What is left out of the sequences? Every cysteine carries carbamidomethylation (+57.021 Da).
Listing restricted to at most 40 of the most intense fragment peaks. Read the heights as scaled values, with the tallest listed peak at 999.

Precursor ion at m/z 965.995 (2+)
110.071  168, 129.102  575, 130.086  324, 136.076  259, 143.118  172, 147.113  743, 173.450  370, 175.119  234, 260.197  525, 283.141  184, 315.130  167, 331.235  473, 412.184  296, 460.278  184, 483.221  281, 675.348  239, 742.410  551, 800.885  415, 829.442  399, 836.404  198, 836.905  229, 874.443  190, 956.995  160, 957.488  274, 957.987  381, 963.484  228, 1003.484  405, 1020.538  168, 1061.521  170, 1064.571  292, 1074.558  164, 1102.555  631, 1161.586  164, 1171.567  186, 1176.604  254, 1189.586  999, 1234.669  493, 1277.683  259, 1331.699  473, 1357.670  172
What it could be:
1. IREFEAQEVSPANEAIK (confidence 99%)
Modified residues: none
Chemical formula: C84H135N23O29
Monoisotopic mass: 1929.9796 Da
Backbone bonds with an ion: 10 of 16
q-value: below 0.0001
Precursor neutral mass: 1929.975 Da
Order not shown by the fragments: I1-E5, A6-Q7, P11-A12
Marked peaks:
147.113	y1
260.197	y2
331.235	y3
460.278	y4
742.410	y7
829.442	y8
675.348	b5
874.443	b7
1003.484	b8
1102.555	b9
1189.586	b10
1357.670	b12
800.885	b14++
836.404	b15++
129.102	y1-H2O
130.086	y1-NH3
1171.567	b10-H2O
1074.558	a9
1161.586	a10
956.995	prec-H2O++
957.488	prec-NH3++
283.141	int(PAN)
315.130	int(ANE)
412.184	int(PANE)
483.221	int(PANEA)
836.905	b15++ isotope
957.987	prec-NH3++ isotope

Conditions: Sample details: organism: mouse cecal microbiota; treatment: 100% U-13C glucose labelling; medium: deoxygenated M9 medium with 0.3 g/L sodium thioglycolate; setting: anaerobic incubation. Digestion protease: trypsin. Tandem mass spectra were obtained on Orbitrap Fusion Lumos by means of HCD fragmentation.